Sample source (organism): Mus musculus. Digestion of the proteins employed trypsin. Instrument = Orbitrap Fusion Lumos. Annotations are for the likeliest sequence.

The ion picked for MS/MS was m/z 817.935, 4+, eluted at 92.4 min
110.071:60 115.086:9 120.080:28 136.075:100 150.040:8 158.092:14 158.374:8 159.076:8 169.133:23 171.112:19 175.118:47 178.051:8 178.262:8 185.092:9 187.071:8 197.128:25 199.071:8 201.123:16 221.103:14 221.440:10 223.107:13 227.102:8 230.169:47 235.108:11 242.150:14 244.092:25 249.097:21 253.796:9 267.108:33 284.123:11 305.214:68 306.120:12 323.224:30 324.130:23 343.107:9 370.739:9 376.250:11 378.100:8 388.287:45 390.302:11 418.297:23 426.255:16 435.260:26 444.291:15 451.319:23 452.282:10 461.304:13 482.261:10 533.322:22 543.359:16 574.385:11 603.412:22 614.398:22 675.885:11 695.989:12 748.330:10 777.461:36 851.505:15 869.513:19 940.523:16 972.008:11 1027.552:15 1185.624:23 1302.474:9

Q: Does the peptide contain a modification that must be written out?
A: Yes, it carries a TMTpro tag on K5.

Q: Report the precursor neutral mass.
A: With 1.00728 as the proton mass, (m/z − 1.00728) × 4 = 3267.711 Da.

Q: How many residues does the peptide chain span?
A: Peptide length = 27 residues.

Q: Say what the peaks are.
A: 175.118 y1 +R | 444.291 y4 +AVV | 543.359 y5 +V | 614.398 y6 +A | 777.461 y7 +Y | 940.523 y8 +Y | 1027.552 y9 +S | 1185.624 y11 +GT | 267.108 b2 +EH | 324.130 b3 +G | 869.513 b5 +LK(tmtpro) | 435.260 b5++ | 533.322 b7++ +PV | 675.885 b10++ +VGE | 158.092 y1-NH3 | 249.097 b2-H2O | 306.120 b3-H2O | 851.505 b5-H2O | 426.255 b5-H2O++ | 159.076 internal-GT | 169.133 internal-PV-CO | 171.112 internal-GL | 187.071 internal-GE | 197.128 internal-PV | 235.108 internal-YA | 242.150 internal-AVA | 244.092 internal-DQ | 482.261 internal-PVVGE | 603.412 internal-GLK(tmtpro) | 110.071 imm. H | 136.075 imm. Y | 305.214 whole tag

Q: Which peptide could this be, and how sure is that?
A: EHGLK(tmtpro)PVVGEVYDQDIGTSYYAVAVVR (99%)